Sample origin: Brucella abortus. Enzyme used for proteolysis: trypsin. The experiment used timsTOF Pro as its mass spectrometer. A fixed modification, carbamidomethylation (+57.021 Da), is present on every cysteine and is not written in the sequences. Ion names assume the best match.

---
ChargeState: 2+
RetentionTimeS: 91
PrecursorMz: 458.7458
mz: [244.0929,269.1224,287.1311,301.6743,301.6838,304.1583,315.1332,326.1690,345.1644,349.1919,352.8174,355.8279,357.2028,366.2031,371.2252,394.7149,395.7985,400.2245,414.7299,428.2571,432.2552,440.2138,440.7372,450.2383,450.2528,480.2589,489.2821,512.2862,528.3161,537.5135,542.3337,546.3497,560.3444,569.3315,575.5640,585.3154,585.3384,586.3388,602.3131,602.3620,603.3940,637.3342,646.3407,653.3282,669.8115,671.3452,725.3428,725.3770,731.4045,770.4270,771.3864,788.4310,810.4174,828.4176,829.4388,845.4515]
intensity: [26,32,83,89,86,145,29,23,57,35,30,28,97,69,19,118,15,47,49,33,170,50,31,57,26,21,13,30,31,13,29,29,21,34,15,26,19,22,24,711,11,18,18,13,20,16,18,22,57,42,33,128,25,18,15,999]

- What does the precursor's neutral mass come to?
  915.477 Da [(m/z − 1.00728) × 2].

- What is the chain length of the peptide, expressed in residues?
  Residue count: 9.

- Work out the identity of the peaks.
  y(2) +ER 304.1583 | y(3) +K 432.2552 | y(5) +GL 602.3620 | y(5)(2+) 301.6838 | y(6) +E 731.4045 | y(6)(2+) 366.2031 | y(7) +G 788.4310 | y(7)(2+) 394.7149 | y(8) +G 845.4515 | b(4) 315.1332 | y(2)-NH3 287.1311 | y(4)-NH3 528.3161 | y(5)-NH3 585.3384 | y(6)-H2O(2+) 357.2028 | y(7)-H2O 770.4270 | y(7)-NH3 771.3864 | y(8)-NH3 828.4176 | b(8)-NH3 725.3428 | prec-NH3(2+) 450.2383 | int. GGE 244.0929 | int. LKE 371.2252

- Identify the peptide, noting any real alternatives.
  AGGEGLKER (very strong, 99%)

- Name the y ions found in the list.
  y2, y3, y5, y6, y7 and y8.

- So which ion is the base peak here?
  m/z 845.4515 represents y(8), namely the last 8 residues (GGEGLKER), charge 1+.